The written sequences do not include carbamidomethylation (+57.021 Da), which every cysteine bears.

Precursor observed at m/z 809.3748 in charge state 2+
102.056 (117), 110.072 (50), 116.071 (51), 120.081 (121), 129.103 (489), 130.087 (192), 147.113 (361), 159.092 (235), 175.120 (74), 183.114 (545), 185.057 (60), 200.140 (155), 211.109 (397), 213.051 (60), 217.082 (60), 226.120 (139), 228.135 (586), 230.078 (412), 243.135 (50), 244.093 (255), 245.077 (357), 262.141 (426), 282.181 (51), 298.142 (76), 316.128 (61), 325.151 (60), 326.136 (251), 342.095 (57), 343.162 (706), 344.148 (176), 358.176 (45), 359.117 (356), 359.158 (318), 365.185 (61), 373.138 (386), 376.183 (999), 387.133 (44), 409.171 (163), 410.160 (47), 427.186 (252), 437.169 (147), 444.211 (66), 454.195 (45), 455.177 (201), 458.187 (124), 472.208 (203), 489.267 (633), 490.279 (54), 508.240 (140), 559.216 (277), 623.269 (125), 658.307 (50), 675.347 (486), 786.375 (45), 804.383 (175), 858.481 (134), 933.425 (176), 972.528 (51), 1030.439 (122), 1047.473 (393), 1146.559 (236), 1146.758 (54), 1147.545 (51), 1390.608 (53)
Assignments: 102.056 E immonium; 129.103 y1-18; 130.087 y1-17; 147.113 y1; 159.092 W immonium; 200.140 a2; 211.109 b2-17; 217.082 int DE-28; 228.135 b2; 230.078 int ND; 244.093 int NE; 245.077 int DE; 262.141 y2; 316.128 int EW; 325.151 b3-18; 326.136 b3-17; 343.162 b3; 344.148 int DEV; 358.176 y3-18; 359.158 y3-17; 373.138 int NEE; 376.183 y3; 444.211 a4; 454.195 b4-18; 455.177 b4-17; 458.187 int NDEV; 472.208 b4; 489.267 y4; 559.216 int NEEW; 675.347 y5; 786.375 y6-18; 804.383 y6; 933.425 y7; 1030.439 y8-17; 1047.473 y8; 1146.559 y9; 1390.608 y11
Call: LNDEVNEEWINDK (very strong, 99%)
PTMs: none
Elemental formula: C69H104N18O27
Mass error: +2.0 ppm
Share of listed intensity explained: 77%
Bonds covered: 11 of 12
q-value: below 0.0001
Organism: Neurospora crassa
Observed mass: 1616.735 Da
Residues whose order the peaks leave open: L1-N2

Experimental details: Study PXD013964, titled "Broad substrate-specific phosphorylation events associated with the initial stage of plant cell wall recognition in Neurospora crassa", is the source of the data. Organism: Neurospora crassa. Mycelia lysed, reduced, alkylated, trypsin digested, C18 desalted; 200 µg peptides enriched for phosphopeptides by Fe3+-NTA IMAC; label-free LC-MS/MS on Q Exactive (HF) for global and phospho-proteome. Digest: trypsin.